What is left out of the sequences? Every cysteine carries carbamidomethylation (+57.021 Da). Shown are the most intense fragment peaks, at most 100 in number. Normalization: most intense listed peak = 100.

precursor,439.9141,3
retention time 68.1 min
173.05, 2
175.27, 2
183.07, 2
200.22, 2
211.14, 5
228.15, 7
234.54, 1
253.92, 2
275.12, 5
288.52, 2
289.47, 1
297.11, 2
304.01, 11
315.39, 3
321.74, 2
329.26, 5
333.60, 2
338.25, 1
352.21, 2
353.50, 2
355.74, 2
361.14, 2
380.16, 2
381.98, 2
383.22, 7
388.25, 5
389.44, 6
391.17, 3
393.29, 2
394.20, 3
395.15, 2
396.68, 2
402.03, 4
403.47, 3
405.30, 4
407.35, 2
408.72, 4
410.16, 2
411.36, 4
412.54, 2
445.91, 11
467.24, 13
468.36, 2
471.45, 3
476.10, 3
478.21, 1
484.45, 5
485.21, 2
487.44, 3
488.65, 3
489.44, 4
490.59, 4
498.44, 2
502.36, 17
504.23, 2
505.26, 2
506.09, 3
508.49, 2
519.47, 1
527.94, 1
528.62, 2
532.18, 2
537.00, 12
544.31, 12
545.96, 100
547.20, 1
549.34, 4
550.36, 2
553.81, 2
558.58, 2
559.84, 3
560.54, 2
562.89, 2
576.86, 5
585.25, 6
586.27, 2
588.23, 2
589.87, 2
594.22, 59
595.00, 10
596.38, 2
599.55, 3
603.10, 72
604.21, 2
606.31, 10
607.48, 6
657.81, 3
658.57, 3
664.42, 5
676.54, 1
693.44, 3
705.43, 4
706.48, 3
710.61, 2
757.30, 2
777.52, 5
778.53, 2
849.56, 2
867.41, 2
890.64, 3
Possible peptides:
#1 INSIIIDNCKK | 99%
Mods: only the fixed ones
Molecular formula: C56H100N16O18S
Monoisotopic mass: 1316.7122 Da
Matched intensity: 52%
Bond coverage: 7 of 10
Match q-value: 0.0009
Protein's organism: Bos taurus
Order not fixed by the main ion series: N8-K11
Ions assigned: 549.34: y4, 664.42: y5, 777.52: y6, 890.64: y7, 445.91: y7 2+, 502.36: y8 2+, 545.96: y9 2+, 603.10: y10 2+, 228.15: b2, 537.00: y9-H2O 2+, 594.22: y10-H2O 2+ or y10-NH3 2+, 550.36: y4 iso1, 778.53: y6 iso1

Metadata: Species of origin: Bos taurus. The sample: material: brain cortex; health: healthy; treatment: adult (7-12 years). The digest was prepared with trypsin. Mass spectrometer: LTQ Orbitrap. Fragmentation method: CID. Fragment m/z values are accurate only to about 0.5.